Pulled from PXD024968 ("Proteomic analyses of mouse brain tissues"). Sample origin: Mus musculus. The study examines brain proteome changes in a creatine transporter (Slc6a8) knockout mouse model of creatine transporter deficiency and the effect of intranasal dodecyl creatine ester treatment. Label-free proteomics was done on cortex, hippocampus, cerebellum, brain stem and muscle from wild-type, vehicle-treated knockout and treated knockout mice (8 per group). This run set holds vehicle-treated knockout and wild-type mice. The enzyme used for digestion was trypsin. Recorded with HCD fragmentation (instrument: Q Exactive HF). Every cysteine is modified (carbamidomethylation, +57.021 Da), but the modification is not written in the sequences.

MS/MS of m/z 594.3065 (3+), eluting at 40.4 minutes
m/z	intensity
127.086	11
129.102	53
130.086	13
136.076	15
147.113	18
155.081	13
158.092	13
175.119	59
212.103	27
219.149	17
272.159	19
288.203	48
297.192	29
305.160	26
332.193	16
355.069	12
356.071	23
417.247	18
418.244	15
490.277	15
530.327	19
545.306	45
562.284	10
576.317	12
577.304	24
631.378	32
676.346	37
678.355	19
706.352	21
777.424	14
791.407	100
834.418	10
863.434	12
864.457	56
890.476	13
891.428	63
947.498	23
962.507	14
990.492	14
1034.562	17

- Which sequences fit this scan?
  YRAVSEQGVCTLEIR
Confidence in the match: very strong, 99%

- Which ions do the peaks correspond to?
  y1+ 175.119
y2+ 288.203
y3+ 417.247
y4+ 530.327
y5+ 631.378
y6+ 791.407
y7+ 890.476
y8+ 947.498
b4+ 490.277
b5+ 577.304
b6+ 706.352
b8+ 891.428
b9+ 990.492
y1-NH3+ 158.092
a6+ 678.355
a8+ 863.434
a9+ 962.507
imm. Y 136.076
Looks chimeric with: GPGLSQAFVGQK (2+), giving y1+ 147.113, b2+ 155.081, b3+ 212.103, y3+ 332.193, y7+ 777.424, y8+ 864.457, y10+ 1034.562